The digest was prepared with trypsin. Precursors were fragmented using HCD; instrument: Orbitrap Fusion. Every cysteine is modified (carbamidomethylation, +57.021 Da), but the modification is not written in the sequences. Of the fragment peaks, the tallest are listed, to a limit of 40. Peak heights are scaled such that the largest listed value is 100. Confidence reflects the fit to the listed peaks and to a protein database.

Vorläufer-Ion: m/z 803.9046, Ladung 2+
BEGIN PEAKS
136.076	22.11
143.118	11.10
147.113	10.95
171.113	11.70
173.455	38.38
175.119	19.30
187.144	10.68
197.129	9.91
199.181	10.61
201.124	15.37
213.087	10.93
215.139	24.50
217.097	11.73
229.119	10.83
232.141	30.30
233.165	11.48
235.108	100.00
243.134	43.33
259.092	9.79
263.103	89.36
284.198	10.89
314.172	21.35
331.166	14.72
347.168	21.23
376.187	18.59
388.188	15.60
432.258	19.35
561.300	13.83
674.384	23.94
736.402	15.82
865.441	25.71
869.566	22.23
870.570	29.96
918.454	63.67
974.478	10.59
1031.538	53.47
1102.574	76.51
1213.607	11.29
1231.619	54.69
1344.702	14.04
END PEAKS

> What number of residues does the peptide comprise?
13 residues in total.

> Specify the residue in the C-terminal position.
Lysine, written K.

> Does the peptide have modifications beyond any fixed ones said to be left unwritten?
Yes. Modification list: deamidation on N1.

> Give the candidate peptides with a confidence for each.
N[Deamidated]FLEALDELEREK
How sure: 95%
Other contenders: -

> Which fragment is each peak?
147.113 y(1); 432.258 y(3); 561.300 y(4); 674.384 y(5); 918.454 y(7); 1031.538 y(8); 1102.574 y(9); 1231.619 y(10); 1344.702 y(11); 263.103 b(2); 376.187 b(3); 1213.607 y(10)-H2O; 235.108 a(2); 201.124 int(LD-CO); 215.139 int(LE-CO); 229.119 int(LD); 243.134 int(LE); 314.172 int(LEA)

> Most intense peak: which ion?
m/z 235.108 is due to a(2), that is, the first 2 residues (NF), charge 1+, minus CO.

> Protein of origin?
Transcription termination/antitermination protein NusA (nusA, D5RDJ3), residues 8 to 20.

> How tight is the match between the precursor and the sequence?
The calculated value is m/z 803.9016, and the resulting error is +3.8 ppm.

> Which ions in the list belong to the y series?
y1, y3, y4, y5, y7, y8, y9, y10 and y11.